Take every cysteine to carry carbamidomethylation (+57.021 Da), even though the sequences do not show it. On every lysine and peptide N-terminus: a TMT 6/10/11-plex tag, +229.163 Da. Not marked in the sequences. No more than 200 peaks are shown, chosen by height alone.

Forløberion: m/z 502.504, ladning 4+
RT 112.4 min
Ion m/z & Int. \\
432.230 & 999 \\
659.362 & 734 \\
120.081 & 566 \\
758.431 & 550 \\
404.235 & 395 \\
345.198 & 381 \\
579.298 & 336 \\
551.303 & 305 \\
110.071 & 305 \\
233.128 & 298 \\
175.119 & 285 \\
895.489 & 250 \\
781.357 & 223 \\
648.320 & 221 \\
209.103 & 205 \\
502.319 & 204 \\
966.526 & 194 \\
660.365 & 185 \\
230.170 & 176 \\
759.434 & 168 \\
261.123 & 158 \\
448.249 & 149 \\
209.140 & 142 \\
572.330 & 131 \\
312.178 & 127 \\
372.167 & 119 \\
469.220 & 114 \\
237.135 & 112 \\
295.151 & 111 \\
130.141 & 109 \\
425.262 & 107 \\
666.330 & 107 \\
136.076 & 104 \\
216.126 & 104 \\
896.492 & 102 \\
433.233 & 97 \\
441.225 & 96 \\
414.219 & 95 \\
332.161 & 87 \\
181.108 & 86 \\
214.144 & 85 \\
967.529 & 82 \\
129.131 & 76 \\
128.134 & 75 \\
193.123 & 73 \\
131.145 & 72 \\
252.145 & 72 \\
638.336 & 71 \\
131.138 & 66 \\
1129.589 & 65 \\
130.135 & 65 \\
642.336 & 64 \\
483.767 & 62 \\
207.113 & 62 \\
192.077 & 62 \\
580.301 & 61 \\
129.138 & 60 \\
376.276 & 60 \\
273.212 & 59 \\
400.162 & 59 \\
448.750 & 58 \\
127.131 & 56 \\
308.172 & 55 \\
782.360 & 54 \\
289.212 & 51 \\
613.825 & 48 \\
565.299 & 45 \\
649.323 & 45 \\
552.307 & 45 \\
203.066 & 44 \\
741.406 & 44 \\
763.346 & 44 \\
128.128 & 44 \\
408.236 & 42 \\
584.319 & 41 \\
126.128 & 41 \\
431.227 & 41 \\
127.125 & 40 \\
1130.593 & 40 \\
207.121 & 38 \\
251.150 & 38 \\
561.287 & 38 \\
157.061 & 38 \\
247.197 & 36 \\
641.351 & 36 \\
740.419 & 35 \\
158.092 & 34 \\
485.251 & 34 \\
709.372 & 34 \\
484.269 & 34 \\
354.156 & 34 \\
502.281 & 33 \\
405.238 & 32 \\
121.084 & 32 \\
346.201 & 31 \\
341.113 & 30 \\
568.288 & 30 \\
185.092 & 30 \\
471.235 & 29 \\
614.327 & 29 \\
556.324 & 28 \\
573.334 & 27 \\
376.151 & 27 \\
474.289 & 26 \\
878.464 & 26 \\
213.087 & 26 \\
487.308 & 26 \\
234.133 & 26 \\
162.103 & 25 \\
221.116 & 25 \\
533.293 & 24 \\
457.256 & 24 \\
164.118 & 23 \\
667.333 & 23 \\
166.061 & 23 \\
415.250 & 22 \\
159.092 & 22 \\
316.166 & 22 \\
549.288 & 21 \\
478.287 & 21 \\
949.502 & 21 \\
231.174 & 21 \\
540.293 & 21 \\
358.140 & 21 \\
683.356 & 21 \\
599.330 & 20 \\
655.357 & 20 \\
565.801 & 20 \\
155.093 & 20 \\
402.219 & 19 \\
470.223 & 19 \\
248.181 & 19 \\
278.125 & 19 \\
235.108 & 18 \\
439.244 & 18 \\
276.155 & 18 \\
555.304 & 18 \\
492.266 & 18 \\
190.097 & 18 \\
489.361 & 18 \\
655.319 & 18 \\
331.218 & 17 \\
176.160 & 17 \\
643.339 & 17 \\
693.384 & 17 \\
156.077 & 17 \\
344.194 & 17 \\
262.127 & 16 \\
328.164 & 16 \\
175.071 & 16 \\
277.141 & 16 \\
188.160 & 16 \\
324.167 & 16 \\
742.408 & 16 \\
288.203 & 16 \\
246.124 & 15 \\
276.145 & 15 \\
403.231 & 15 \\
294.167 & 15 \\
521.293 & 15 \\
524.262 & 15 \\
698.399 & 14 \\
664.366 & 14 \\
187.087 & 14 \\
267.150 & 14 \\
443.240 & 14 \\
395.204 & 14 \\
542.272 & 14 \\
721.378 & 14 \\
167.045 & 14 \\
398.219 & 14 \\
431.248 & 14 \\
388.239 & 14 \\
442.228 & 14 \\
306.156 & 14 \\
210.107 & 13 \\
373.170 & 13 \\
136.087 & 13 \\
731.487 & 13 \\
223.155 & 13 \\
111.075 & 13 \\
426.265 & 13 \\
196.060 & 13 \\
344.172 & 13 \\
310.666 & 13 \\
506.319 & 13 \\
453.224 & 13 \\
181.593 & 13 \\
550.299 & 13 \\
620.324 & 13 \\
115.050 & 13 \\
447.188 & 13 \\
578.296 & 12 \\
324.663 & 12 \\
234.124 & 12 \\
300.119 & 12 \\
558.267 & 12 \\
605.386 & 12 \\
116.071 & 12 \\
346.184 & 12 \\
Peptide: DSFSDPYAHVSFLHR [99%]
Modified residues: only the fixed ones
Formula: C89[13C]4H132N23[15N]O26
Share of listed intensity explained: 82%
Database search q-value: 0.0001
Neutral mass: 2005.987 Da
Order not shown by the fragments: none
Matched peaks:
175.119: y1
312.178: y2
425.262: y3
572.330: y4
659.362: y5
758.431: y6
895.489: y7
448.249: y7 2+
966.526: y8
483.767: y8 2+
1129.589: y9
565.299: y9 2+
613.825: y10 2+
345.198: b1
432.230: b2
579.298: b3
666.330: b4
781.357: b5
158.092: y1-NH3
294.167: y2-H2O
295.151: y2-NH3
408.236: y3-NH3
555.304: y4-NH3
641.351: y5-H2O
642.336: y5-NH3
740.419: y6-H2O
741.406: y6-NH3
878.464: y7-NH3
439.244: y7-H2O 2+
949.502: y8-NH3
414.219: b2-H2O
561.287: b3-H2O
648.320: b4-H2O
763.346: b5-H2O
404.235: a2
551.303: a3
638.336: a4
175.071: internal SD-CO
181.108: internal AH-CO
185.092: internal DP-CO
203.066: internal SD
207.113: internal SF-CO
209.103: internal AH
209.140: internal HV-CO
213.087: internal DP
223.155: internal LH-CO
233.128: internal PY-CO
235.108: internal SF
237.135: internal HV
251.150: internal LH
261.123: internal PY
300.119: internal SDP
306.156: internal HVS-H2O
308.172: internal AHV
324.167: internal HVS
332.161: internal PYA
372.167: internal YAH
376.151: internal DPY
395.204: internal AHVS
398.219: internal FLH
447.188: internal FSDP
469.220: internal PYAH
471.235: internal YAHV
485.251: internal SFLH
568.288: internal PYAHV
655.319: internal PYAHVS
110.071: H immonium
120.081: F immonium
136.076: Y immonium
230.170: intact tag
126.128: reporter
127.125: reporter
127.131: reporter
128.128: reporter
128.134: reporter
129.131: reporter
129.138: reporter
130.135: reporter
130.141: reporter
131.138: reporter
131.145: reporter
111.075: H immonium isotope
121.084: F immonium isotope
210.107: internal AH isotope
231.174: intact tag isotope
234.133: internal PY-CO isotope
262.127: internal PY isotope
346.201: b1 isotope
373.170: internal YAH isotope
405.238: a2 isotope
426.265: y3 isotope
433.233: b2 isotope
448.750: y7 2+ isotope
470.223: internal PYAH isotope
484.269: y8 2+ isotope
552.307: a3 isotope
565.801: y9 2+ isotope
573.334: y4 isotope
580.301: b3 isotope
614.327: y10 2+ isotope
643.339: y5-NH3 isotope
649.323: b4-H2O isotope
660.365: y5 isotope
667.333: b4 isotope
742.408: y6-NH3 isotope
759.434: y6 isotope
782.360: b5 isotope
896.492: y7 isotope
967.529: y8 isotope
1130.593: y9 isotope

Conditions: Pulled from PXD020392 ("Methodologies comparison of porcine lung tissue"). This sample is of Sus scrofa domesticus origin. The sample: material: lung tissue; tmt mix: control and hydrogen sulfide inhalation lung samples; fraction: fraction 4. The protein sample was treated with trypsin for digestion. Fragmentation by HCD; spectra measured on Orbitrap Fusion Lumos.